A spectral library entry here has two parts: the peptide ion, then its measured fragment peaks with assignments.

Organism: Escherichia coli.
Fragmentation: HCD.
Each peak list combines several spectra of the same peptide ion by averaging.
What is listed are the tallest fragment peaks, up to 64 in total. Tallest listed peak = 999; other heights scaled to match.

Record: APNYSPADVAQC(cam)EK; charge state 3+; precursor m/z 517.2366
Mz=110.072 | intensity=633
Mz=124.498 | intensity=114
Mz=124.506 | intensity=102
Mz=124.515 | intensity=134
Mz=129.066 | intensity=190
Mz=129.102 | intensity=552 | ion=y1-H2O
Mz=130.086 | intensity=300 | ion=y1-NH3
Mz=133.043 | intensity=110 | ion=immonium C(cam)
Mz=141.102 | intensity=138 | ion=a2
Mz=147.113 | intensity=581 | ion=y1
Mz=159.076 | intensity=137
Mz=169.097 | intensity=151 | ion=b2
Mz=171.113 | intensity=194
Mz=175.119 | intensity=396
Mz=181.097 | intensity=145
Mz=187.108 | intensity=242
Mz=199.108 | intensity=123
Mz=199.180 | intensity=320
Mz=200.103 | intensity=140
Mz=201.123 | intensity=124
Mz=209.092 | intensity=231
Mz=212.103 | intensity=286
Mz=216.134 | intensity=245
Mz=234.145 | intensity=996
Mz=239.114 | intensity=112
Mz=240.098 | intensity=244
Mz=240.134 | intensity=148
Mz=258.145 | intensity=257 | ion=y2-H2O
Mz=283.140 | intensity=109 | ion=b3
Mz=284.124 | intensity=322 | ion=PAD internal
Mz=284.196 | intensity=157
Mz=290.080 | intensity=113
Mz=324.119 | intensity=158
Mz=347.228 | intensity=266
Mz=353.218 | intensity=145
Mz=360.133 | intensity=108 | ion=AQC(cam) internal
Mz=371.156 | intensity=109 | ion=SPAD internal
Mz=371.228 | intensity=224
Mz=375.166 | intensity=143 | ion=PNY internal
Mz=403.146 | intensity=135
Mz=404.149 | intensity=264
Mz=404.250 | intensity=367
Mz=418.209 | intensity=122 | ion=a4
Mz=436.185 | intensity=510 | ion=y3
Mz=446.203 | intensity=186 | ion=b4
Mz=491.284 | intensity=136
Mz=499.324 | intensity=223
Mz=515.225 | intensity=253 | ion=b5-H2O
Mz=529.207 | intensity=106
Mz=533.235 | intensity=582 | ion=b5
Mz=546.234 | intensity=217 | ion=y4-H2O
Mz=547.216 | intensity=336 | ion=y4-NH3
Mz=564.244 | intensity=301 | ion=y4
Mz=576.318 | intensity=99
Mz=626.260 | intensity=99
Mz=635.281 | intensity=999 | ion=y5
Mz=645.404 | intensity=99
Mz=701.324 | intensity=118 | ion=b7
Mz=734.350 | intensity=165 | ion=y6
Mz=760.430 | intensity=135
Mz=788.398 | intensity=332
Mz=816.351 | intensity=427 | ion=b8
Mz=849.377 | intensity=199 | ion=y7
Mz=987.558 | intensity=115
Conf.: 0.99

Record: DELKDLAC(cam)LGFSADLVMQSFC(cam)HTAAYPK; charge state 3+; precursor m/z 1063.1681
Mz=101.071 | intensity=69 | ion=immonium Q
Mz=104.053 | intensity=55 | ion=immonium M
Mz=110.072 | intensity=74 | ion=immonium H
Mz=120.081 | intensity=467 | ion=immonium F
Mz=129.102 | intensity=770 | ion=y1-H2O
Mz=130.086 | intensity=66 | ion=y1-NH3
Mz=133.043 | intensity=81 | ion=immonium C(cam)
Mz=136.076 | intensity=270 | ion=immonium Y
Mz=147.113 | intensity=232 | ion=y1
Mz=159.091 | intensity=54
Mz=171.113 | intensity=37 | ion=LG internal
Mz=175.119 | intensity=149
Mz=183.150 | intensity=52
Mz=185.129 | intensity=55 | ion=LA internal
Mz=201.124 | intensity=66 | ion=DL-CO internal
Mz=211.144 | intensity=46
Mz=213.159 | intensity=62 | ion=LV internal
Mz=217.082 | intensity=120 | ion=a2
Mz=226.118 | intensity=89
Mz=226.155 | intensity=210 | ion=y2-H2O
Mz=229.118 | intensity=87 | ion=DL internal
Mz=242.186 | intensity=119 | ion=LK internal
Mz=243.133 | intensity=41 | ion=EL internal
Mz=244.166 | intensity=999 | ion=y2
Mz=245.077 | intensity=456 | ion=b2
Mz=274.100 | intensity=106 | ion=SAD internal
Mz=331.142 | intensity=48 | ion=C(cam)LG internal
Mz=358.161 | intensity=95 | ion=b3
Mz=407.229 | intensity=220 | ion=y3
Mz=421.169 | intensity=38 | ion=FSAD internal
Mz=428.250 | intensity=65 | ion=KDLA internal
Mz=460.185 | intensity=60 | ion=DLAC(cam) internal
Mz=478.266 | intensity=64 | ion=y4
Mz=541.221 | intensity=40
Mz=549.305 | intensity=74 | ion=y5
Mz=573.269 | intensity=62
Mz=583.271 | intensity=67 | ion=b5-H2O
Mz=588.288 | intensity=38
Mz=601.282 | intensity=247 | ion=b5
Mz=650.351 | intensity=136 | ion=y6
Mz=714.366 | intensity=177 | ion=b6
Mz=720.828 | intensity=41 | ion=y12 2+
Mz=751.310 | intensity=42
Mz=775.316 | intensity=60
Mz=785.404 | intensity=157 | ion=b7
Mz=787.406 | intensity=123 | ion=y7
Mz=822.351 | intensity=39
Mz=938.385 | intensity=96
Mz=945.430 | intensity=117 | ion=b8
Mz=947.437 | intensity=137 | ion=y8
Mz=1034.428 | intensity=81
Mz=1058.517 | intensity=145 | ion=b9
Mz=1094.505 | intensity=87 | ion=y9
Mz=1115.533 | intensity=172 | ion=b10
Mz=1181.544 | intensity=260 | ion=y10
Mz=1197.482 | intensity=129
Mz=1292.584 | intensity=83 | ion=y11-NH3
Mz=1309.593 | intensity=126 | ion=y11
Mz=1379.668 | intensity=59
Mz=1440.634 | intensity=266 | ion=y12
Mz=1535.688 | intensity=95 | ion=b14
Mz=1539.702 | intensity=84 | ion=y13
Conf.: 0.99

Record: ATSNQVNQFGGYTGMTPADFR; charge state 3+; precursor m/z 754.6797
Mz=173.092 | intensity=85 | ion=b2
Mz=175.119 | intensity=108 | ion=y1
Mz=193.097 | intensity=58
Mz=205.099 | intensity=52 | ion=FG internal
Mz=242.113 | intensity=53 | ion=b3-H2O
Mz=243.109 | intensity=169 | ion=NQ internal
Mz=247.075 | intensity=55
Mz=261.124 | intensity=126
Mz=262.120 | intensity=65 | ion=FGG internal
Mz=279.096 | intensity=61
Mz=284.123 | intensity=65 | ion=PAD internal
Mz=295.107 | intensity=59
Mz=303.155 | intensity=201 | ion=y5 2+
Mz=312.049 | intensity=84
Mz=322.187 | intensity=795 | ion=y2
Mz=330.060 | intensity=201
Mz=334.139 | intensity=318 | ion=ADF internal
Mz=353.679 | intensity=68 | ion=y6 2+
Mz=373.150 | intensity=46
Mz=374.169 | intensity=57 | ion=b4
Mz=410.026 | intensity=84
Mz=428.037 | intensity=296
Mz=437.215 | intensity=66 | ion=y3
Mz=481.210 | intensity=61
Mz=485.196 | intensity=63 | ion=b5-NH3
Mz=489.233 | intensity=68 | ion=y9-H2O 2+
Mz=502.225 | intensity=150 | ion=b5
Mz=508.004 | intensity=185
Mz=508.258 | intensity=67
Mz=525.166 | intensity=127
Mz=566.257 | intensity=64
Mz=567.243 | intensity=49
Mz=583.280 | intensity=65 | ion=b6-H2O
Mz=584.268 | intensity=98 | ion=b6-NH3
Mz=588.276 | intensity=49 | ion=y5-NH3
Mz=601.288 | intensity=122 | ion=b6
Mz=605.305 | intensity=999 | ion=y5
Mz=610.253 | intensity=66
Mz=638.247 | intensity=62
Mz=656.284 | intensity=52
Mz=662.326 | intensity=73
Mz=688.379 | intensity=46
Mz=696.345 | intensity=98
Mz=705.354 | intensity=298
Mz=706.351 | intensity=615 | ion=y6
Mz=715.339 | intensity=67 | ion=b7
Mz=737.333 | intensity=47
Mz=780.391 | intensity=50
Mz=826.365 | intensity=78 | ion=b8-NH3
Mz=837.392 | intensity=241 | ion=y7
Mz=843.397 | intensity=129 | ion=b8
Mz=876.401 | intensity=59 | ion=y8-H2O
Mz=894.413 | intensity=811 | ion=y8
Mz=973.443 | intensity=59 | ion=b9-NH3
Mz=977.451 | intensity=62 | ion=y9-H2O
Mz=990.463 | intensity=62 | ion=b9
Mz=995.461 | intensity=490 | ion=y9
Mz=1087.489 | intensity=70 | ion=b11-NH3
Mz=1104.509 | intensity=118 | ion=b11
Mz=1149.577 | intensity=99
Mz=1158.531 | intensity=53 | ion=y10
Mz=1215.544 | intensity=68 | ion=y11
Mz=1254.562 | intensity=74 | ion=y12-H2O
Mz=1272.566 | intensity=152 | ion=y12
Conf.: 0.99